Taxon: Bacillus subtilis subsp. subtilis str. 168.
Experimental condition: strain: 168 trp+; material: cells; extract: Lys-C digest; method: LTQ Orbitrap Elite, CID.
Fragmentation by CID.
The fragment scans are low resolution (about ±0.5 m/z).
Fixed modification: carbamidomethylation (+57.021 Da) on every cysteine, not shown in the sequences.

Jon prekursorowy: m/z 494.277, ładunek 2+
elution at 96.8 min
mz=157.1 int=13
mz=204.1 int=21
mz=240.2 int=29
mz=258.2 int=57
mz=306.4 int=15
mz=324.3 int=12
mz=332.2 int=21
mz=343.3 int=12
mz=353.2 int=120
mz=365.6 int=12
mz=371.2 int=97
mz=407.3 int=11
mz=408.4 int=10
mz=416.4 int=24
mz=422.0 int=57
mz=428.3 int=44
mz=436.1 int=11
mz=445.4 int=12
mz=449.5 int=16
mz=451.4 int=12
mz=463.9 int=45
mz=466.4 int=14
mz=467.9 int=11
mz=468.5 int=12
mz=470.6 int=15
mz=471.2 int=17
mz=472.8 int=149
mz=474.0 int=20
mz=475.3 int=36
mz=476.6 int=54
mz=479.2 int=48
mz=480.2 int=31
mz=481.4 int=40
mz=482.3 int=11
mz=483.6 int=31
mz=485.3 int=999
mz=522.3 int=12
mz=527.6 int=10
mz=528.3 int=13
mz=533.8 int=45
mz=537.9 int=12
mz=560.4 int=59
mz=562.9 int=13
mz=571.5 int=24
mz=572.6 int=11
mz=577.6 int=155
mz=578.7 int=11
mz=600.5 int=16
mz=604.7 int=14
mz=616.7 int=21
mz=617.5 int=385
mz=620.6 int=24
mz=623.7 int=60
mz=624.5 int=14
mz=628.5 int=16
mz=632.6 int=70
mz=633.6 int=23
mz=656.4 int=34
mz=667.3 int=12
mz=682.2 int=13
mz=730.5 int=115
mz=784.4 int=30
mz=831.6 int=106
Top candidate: [Carbamyl]-LTIGDLQGK, 90%
Formula: C42H74N12O15
Calculated monoisotopic mass: 986.5397 Da
Intensity explained: 61%
Backbone bonds with an ion: 6 of 8
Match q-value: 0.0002
Organism: Bacillus subtilis
Neutral mass: 986.539 Da
Peak identities:
mz=157.1 int=13 "unknown"
mz=204.1 int=21 "y2"
mz=240.2 int=29 "b2-H2O"
mz=258.2 int=57 "b2"
mz=306.4 int=15 "unknown"
mz=324.3 int=12 "unknown"
mz=332.2 int=21 "y3"
mz=343.3 int=12 "unknown"
mz=353.2 int=120 "b3-H2O"
mz=365.6 int=12 "unknown"
mz=371.2 int=97 "b3"
mz=407.3 int=11 "unknown"
mz=408.4 int=10 "unknown"
mz=416.4 int=24 "y8^2+"
mz=422.0 int=57 "unknown"
mz=428.3 int=44 "unknown"
mz=436.1 int=11 "unknown"
mz=445.4 int=12 "unknown"
mz=449.5 int=16 "unknown"
mz=451.4 int=12 "unknown"
mz=463.9 int=45 "unknown"
mz=466.4 int=14 "unknown"
mz=467.9 int=11 "unknown"
mz=468.5 int=12 "unknown"
mz=470.6 int=15 "unknown"
mz=471.2 int=17 "unknown"
mz=472.8 int=149 "unknown"
mz=474.0 int=20 "unknown"
mz=475.3 int=36 "unknown"
mz=476.6 int=54 "unknown"
mz=479.2 int=48 "unknown"
mz=480.2 int=31 "unknown"
mz=481.4 int=40 "unknown"
mz=482.3 int=11 "unknown"
mz=483.6 int=31 "unknown"
mz=485.3 int=999 "parent-H2O^2+"
mz=522.3 int=12 "unknown"
mz=527.6 int=10 "unknown"
mz=528.3 int=13 "unknown"
mz=533.8 int=45 "unknown"
mz=537.9 int=12 "unknown"
mz=560.4 int=59 "y5"
mz=562.9 int=13 "unknown"
mz=571.5 int=24 "unknown"
mz=572.6 int=11 "unknown"
mz=577.6 int=155 "unknown"
mz=578.7 int=11 "unknown"
mz=600.5 int=16 "unknown"
mz=604.7 int=14 "unknown"
mz=616.7 int=21 "unknown"
mz=617.5 int=385 "y6"
mz=620.6 int=24 "unknown"
mz=623.7 int=60 "unknown"
mz=624.5 int=14 "unknown"
mz=628.5 int=16 "unknown"
mz=632.6 int=70 "unknown"
mz=633.6 int=23 "unknown"
mz=656.4 int=34 "b6"
mz=667.3 int=12 "unknown"
mz=682.2 int=13 "unknown"
mz=730.5 int=115 "y7"
mz=784.4 int=30 "b7"
mz=831.6 int=106 "y8"